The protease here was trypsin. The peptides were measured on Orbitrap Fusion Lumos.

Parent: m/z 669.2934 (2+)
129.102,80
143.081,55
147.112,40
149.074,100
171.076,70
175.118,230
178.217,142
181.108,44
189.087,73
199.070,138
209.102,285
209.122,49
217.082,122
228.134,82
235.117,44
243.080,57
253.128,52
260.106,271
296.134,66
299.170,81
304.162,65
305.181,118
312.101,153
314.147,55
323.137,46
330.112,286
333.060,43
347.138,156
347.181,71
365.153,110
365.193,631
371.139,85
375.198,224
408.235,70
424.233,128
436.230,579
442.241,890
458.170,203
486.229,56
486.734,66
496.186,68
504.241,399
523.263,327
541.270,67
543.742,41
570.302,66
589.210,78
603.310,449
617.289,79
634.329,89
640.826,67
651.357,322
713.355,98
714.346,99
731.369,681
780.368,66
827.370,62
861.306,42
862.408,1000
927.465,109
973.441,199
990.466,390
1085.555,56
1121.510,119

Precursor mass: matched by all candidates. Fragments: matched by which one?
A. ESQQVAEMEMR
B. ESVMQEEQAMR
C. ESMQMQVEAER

ESMQMQVEAER, candidate C.

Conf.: 0.99
Peak identities: 175.12 = y1; 304.16 = y2; 375.20 = y3; 504.24 = y4; 603.31 = y5; 731.37 = y6; 862.41 = y7; 990.47 = y8; 1121.51 = y9; 217.08 = b2; 486.23 = y4-H2O; 713.36 = y6-H2O; 714.35 = y6-NH3; 973.44 = y8-NH3; 486.73 = y8-H2O 2+; 199.07 = b2-H2O; 330.11 = b3-H2O; 458.17 = b4-H2O; 589.21 = b5-H2O; 189.09 = a2; 228.13 = internal QV; 260.11 = internal MQ; 347.14 = internal SMQ